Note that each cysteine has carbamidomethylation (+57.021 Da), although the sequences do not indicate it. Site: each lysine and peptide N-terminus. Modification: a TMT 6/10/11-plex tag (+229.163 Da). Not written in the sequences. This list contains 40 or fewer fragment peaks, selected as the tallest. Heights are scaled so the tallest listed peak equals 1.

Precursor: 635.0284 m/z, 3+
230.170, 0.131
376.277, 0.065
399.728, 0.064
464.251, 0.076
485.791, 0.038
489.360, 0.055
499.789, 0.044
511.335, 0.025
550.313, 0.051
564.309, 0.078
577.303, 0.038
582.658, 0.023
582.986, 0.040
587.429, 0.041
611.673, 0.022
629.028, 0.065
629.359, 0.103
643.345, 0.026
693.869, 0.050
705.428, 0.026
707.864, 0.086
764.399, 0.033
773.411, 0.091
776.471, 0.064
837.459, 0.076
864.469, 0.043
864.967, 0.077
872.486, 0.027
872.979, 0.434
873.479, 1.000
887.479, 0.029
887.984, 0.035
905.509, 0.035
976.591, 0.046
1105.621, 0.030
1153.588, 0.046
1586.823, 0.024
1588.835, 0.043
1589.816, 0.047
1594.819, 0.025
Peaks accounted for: whole tag at 230.170, y1 at 376.277, y6^2+ at 464.251, y2 at 489.360, b5^2+ at 564.309, y8^2+ at 577.303, b1 at 587.429, prec-H2O^3+ at 629.028, prec-NH3^3+ at 629.359, b7^2+ at 643.345, y4 at 705.428, b8^2+ at 707.864, b9^2+ at 764.399, y5 at 776.471, b4 at 976.591, y8 at 1153.588
Rank 1: KYPEEASELK and a sodium ion in place of a proton (+21.982 Da), position not fixed by the fragments (90%)
Measured neutral mass: 1902.063 Da

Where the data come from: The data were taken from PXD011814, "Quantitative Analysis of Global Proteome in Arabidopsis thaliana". The specimen is from Arabidopsis thaliana. Sample conditions: material: seedling. Proteolysis was carried out with trypsin. Instrument: Q Exactive; fragmentation: HCD.